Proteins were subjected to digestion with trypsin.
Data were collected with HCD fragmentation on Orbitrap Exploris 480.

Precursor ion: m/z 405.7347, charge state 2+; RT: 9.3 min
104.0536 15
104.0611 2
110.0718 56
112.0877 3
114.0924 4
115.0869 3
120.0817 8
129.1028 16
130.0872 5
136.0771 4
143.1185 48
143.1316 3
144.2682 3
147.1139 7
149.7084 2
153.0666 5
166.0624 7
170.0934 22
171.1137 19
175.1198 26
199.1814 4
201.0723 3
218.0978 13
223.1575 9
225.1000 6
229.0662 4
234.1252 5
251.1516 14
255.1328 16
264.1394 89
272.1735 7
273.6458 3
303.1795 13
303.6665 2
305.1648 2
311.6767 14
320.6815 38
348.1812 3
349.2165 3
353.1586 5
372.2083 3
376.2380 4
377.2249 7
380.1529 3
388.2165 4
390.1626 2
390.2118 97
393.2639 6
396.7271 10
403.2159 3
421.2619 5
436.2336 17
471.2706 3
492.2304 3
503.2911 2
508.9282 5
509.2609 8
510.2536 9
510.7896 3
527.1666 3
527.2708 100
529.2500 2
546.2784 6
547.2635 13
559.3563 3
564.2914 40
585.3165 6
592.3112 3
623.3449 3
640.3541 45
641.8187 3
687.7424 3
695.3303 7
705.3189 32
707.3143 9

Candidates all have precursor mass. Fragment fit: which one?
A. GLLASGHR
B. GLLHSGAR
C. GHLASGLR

Candidate B.

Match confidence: very strong
Identified fragments: imm(H) (110.0718), imm(R-NH3) (112.0877), a2+ (143.1185), b2+ (171.1137), y1+ (175.1198), internal-LH-CO (223.1575), internal-HS (225.1000), internal-LH (251.1516), y5-H2O++ (255.1328), y5++ (264.1394), y3+ (303.1795), y6-H2O++ (311.6767), y6++ (320.6815), internal-HSGA (353.1586), y7++ (377.2249), y4+ (390.2118), a4+ (393.2639), precursor-H2O++ (396.7271), b4+ (421.2619), y5-H2O+ (509.2609), y5+ (527.2708), y6+ (640.3541)